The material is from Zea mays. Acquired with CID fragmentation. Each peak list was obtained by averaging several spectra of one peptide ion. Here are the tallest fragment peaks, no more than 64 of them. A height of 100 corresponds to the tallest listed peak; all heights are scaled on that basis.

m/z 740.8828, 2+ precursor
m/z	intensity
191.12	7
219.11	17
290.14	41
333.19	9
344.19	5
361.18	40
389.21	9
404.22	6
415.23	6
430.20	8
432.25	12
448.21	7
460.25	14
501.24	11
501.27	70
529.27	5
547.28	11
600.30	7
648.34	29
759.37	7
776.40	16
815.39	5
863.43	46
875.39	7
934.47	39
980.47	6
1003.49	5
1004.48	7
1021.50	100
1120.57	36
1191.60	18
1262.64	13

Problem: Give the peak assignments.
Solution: 191.12 a2, 219.11 b2, 290.14 b3, 333.19 a4, 361.18 b4, 389.21 int. FAAV, 404.22 y3, 432.25 a5, 460.25 b5, 501.27 y4, 529.27 b6-H2O, 547.28 b6, 600.30 b7-H2O, 648.34 y5, 759.37 y6-NH3, 776.40 y6, 815.39 b9-H2O, 863.43 y7, 934.47 y8, 980.47 b10, 1003.49 y9-H2O, 1004.48 y9-NH3, 1021.50 y9, 1120.57 y10, 1191.60 y11, 1262.64 y12

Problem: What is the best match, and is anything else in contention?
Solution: AFAAVSASQFPWAK
Conf.: secure
Lower-ranked matches: none

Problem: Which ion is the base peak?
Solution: m/z 1021.50 = y9; the last 9 residues (SASQFPWAK), charge 1+.

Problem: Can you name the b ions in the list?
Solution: b2, b3, b4, b5, b6 and b10.